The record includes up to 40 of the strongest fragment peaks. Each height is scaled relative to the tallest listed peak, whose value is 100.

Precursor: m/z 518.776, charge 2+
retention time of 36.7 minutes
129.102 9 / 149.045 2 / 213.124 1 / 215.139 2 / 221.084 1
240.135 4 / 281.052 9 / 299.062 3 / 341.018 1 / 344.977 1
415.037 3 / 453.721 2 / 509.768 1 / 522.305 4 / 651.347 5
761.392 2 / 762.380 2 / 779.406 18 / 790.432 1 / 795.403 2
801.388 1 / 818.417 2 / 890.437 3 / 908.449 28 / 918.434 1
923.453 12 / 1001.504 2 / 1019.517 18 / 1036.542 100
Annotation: b2-18 240.135, p-18^2+ 509.768, y4 522.305, y5 651.347, y6-18 761.392, y6-17 762.380, y6 779.406, b6-17 801.388, b6 818.417, y7-18 890.437, y7 908.449, p 1036.542
Call: KEQEFRSI
Confidence: near certain
Next best: none found
PTMs: none
Molecular formula: C45H73N13O15
Theoretical neutral mass: 1035.5349 Da
Backbone bonds with an ion: 5 of 7
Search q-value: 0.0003
Residues the ladder does not order: F5-R6, S7-I8

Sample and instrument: Taxonomy: Homo sapiens. Recorded for this sample: material: primary tumor tissue (large intestine); clinical group: mucinous adenocarcinoma; extract: HLA class I peptides (W6/32 immunoprecipitation). Was there a digestion step? No, the peptides were measured without protease treatment. Measurements were performed with Orbitrap Ascend as the instrument.